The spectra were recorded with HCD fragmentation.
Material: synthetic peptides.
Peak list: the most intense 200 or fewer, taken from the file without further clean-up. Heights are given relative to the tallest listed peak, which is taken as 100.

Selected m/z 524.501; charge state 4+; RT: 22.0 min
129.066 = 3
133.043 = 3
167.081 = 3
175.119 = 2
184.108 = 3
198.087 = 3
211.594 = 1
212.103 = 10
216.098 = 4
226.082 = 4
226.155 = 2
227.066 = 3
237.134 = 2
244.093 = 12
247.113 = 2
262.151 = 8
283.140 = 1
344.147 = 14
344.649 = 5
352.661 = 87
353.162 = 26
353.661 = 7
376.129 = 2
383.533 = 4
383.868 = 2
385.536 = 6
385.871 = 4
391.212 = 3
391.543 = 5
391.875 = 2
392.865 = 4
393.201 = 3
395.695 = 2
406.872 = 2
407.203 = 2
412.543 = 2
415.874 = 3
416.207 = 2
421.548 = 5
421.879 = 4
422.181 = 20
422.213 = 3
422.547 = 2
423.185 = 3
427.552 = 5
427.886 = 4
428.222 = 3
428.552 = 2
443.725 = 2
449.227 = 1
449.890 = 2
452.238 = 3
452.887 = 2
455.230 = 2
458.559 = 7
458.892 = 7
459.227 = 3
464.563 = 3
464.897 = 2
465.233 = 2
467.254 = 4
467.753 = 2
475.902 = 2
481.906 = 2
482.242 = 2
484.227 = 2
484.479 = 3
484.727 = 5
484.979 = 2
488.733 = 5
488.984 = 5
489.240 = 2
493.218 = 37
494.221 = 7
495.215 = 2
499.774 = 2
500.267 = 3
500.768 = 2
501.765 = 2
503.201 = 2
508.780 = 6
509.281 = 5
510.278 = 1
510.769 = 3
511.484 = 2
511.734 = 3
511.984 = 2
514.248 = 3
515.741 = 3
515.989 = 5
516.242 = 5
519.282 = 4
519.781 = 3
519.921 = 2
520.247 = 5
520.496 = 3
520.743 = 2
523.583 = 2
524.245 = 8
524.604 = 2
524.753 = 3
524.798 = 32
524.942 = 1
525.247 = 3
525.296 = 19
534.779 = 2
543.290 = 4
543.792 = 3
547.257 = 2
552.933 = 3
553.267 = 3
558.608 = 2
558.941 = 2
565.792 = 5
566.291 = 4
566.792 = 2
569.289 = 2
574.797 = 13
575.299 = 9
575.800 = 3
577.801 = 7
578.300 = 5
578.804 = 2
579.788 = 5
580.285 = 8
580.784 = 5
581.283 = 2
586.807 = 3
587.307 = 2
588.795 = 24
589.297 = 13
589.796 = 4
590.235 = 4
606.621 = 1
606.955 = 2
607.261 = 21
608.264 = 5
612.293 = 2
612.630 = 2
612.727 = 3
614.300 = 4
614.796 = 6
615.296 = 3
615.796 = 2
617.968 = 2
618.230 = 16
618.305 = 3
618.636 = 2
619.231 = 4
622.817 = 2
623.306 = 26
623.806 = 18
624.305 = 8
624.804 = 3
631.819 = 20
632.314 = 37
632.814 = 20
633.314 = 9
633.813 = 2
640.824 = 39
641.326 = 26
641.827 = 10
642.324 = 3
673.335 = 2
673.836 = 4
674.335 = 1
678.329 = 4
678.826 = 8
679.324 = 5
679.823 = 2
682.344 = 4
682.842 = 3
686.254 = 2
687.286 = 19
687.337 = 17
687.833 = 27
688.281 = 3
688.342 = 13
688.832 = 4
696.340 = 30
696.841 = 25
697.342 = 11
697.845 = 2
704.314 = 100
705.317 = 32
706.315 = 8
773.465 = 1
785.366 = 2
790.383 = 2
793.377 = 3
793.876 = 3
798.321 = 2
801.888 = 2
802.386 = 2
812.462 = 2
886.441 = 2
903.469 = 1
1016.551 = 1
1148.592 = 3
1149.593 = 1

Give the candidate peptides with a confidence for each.
QDPKSPHILC[Carbamidomethyl]SQPNAC[Carbamidomethyl]SR (almost certain)

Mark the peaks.
133.04  immonium C(cam)
175.12  y1
184.11  int. PN-28
211.59  y3(2+)
212.10  int. PN
216.10  a2
226.08  b2-18
226.16  int. PK
227.07  b2-17
244.09  b2
247.11  y4(2+)
262.15  y2
283.14  int. PNA
344.15  y6-17(2+)
344.65  y6-17(2+) isotope
352.66  y6(2+)
353.16  y6(2+) isotope
353.66  y6(2+) 2nd isotope
376.13  int. C[Carbamidomethyl]SQ
392.87  b10(3+)
393.20  b10(3+) isotope
395.70  b7(2+)
422.18  y3
423.19  y3 isotope
443.73  b8-17(2+)
452.24  b8(2+)
464.56  b12(3+)
464.90  b12(3+) isotope
465.23  b12(3+) 2nd isotope
493.22  y4
494.22  y4 isotope
499.77  b9-18(2+)
500.27  b9-17(2+)
500.77  b9-17(2+) isotope
508.78  b9(2+)
509.28  b9(2+) isotope
520.25  p-17(4+)
520.50  p-17(4+) isotope
520.74  p-17(4+) 2nd isotope
558.61  b15(3+)
558.94  b15(3+) isotope
579.79  b10-18(2+)
580.29  b10-17(2+)
580.78  b10-17(2+) isotope
581.28  b10-17(2+) 2nd isotope
588.80  b10(2+)
589.30  b10(2+) isotope
589.80  b10(2+) 2nd isotope
590.24  y5-17
607.26  y5
608.26  y5 isotope
617.97  y16(3+)
618.31  y16(3+) isotope
618.64  y16(3+) 2nd isotope
623.31  b11-18(2+)
623.81  b11-18(2+) isotope
624.31  b11-18(2+) 2nd isotope
624.80  b11-18(2+) 3rd isotope
632.31  b11(2+)
632.81  b11(2+) isotope
633.31  b11(2+) 2nd isotope
633.81  b11(2+) 3rd isotope
687.29  y6-17
687.34  b12-18(2+)
687.83  b12-17(2+)
696.34  b12(2+)
696.84  b12(2+) isotope
697.34  b12(2+) 2nd isotope
697.85  b12(2+) 3rd isotope
704.31  y6
705.32  y6 isotope
706.32  y6 2nd isotope
790.38  b7
793.38  b14-17(2+)
793.88  b14-17(2+) isotope
801.89  b14(2+)
802.39  b14(2+) isotope
886.44  b8-17
903.47  b8
1016.55  b9

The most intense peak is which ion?
The peak at m/z 704.314 is the ion y6, which here means the last 6 residues (PNACSR), charge 1+.

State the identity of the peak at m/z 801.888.
The peak at m/z 801.888 is assigned to b14(2+), which represents the first 14 residues (QDPKSPHILCSQPN), charge 2+.

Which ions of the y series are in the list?
y1, y2, y3, y4, y5, y6 and y16.